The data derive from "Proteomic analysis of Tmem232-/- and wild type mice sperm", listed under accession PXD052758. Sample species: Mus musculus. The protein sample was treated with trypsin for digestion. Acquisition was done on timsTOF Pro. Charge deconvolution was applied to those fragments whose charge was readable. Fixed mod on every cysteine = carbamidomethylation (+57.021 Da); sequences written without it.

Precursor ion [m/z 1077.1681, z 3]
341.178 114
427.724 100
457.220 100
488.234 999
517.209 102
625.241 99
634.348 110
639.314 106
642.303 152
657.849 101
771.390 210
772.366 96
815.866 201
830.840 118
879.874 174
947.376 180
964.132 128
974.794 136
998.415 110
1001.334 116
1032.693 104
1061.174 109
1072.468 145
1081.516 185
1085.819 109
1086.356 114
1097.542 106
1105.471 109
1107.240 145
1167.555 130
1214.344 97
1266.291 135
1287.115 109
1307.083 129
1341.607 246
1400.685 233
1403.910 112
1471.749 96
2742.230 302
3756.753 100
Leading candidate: HYELAGVAEGWEEGTEASPSTVQEAIPDKE
Certainty: 0.60
Other contenders: -
Fragment ions: 341.178 -> int. PDK; 488.234 -> y4+; 642.303 -> int. PSTVQE; 879.874 -> b16++; 1400.685 -> y13+; 1471.749 -> y14+; 2742.230 -> b26+